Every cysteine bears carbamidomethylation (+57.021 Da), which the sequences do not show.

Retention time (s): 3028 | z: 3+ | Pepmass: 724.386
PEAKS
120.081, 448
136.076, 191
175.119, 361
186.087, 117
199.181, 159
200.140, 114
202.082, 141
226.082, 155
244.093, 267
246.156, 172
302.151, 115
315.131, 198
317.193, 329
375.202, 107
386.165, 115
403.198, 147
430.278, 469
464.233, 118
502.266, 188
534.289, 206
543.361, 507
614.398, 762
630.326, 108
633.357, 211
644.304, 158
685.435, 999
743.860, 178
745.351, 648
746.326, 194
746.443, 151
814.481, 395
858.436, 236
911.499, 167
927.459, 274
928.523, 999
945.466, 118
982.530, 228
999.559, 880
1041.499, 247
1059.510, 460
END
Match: TPGFVGADLSNIANEAAILAAR
P(correct): 0.98
Elemental formula: C95H155N27O31; Calculated mass: 2170.1382 Da; Bond coverage: 17 of 21; Precursor neutral mass: 2170.136 Da; Stretches of unproven order: T1-F4, G6-A7
Interpreted peaks:
175.119: y1 +R
246.156: y2 +A
317.193: y3 +A
430.278: y4 +L
543.361: y5 +I
614.398: y6 +A
685.435: y7 +A
814.481: y8 +E
928.523: y9 +N
999.559: y10 +A
403.198: b4
502.266: b5 +V
630.326: b7 +GA
745.351: b8 +D
858.436: b9 +L
945.466: b10 +S
1059.510: b11 +N
911.499: y9-NH3
982.530: y10-NH3
927.459: b10-H2O
1041.499: b11-H2O
375.202: a4
186.087: AN internal
202.082: SN internal
226.082: NE-H2O internal
244.093: NE internal
302.151: PGF internal
315.131: ANE internal
386.165: ANEA internal
120.081: Imm-F

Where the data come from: Organism: Methylomonas sp. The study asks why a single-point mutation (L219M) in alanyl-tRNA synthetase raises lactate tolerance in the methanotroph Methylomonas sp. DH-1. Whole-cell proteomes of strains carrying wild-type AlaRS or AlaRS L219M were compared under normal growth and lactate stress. Experimental condition: strain: DH-1; material: cells; medium: nitrate mineral salts medium with 20% methane. Proteolysis was carried out with trypsin. MS/MS on Q Exactive Plus, fragmentation by HCD.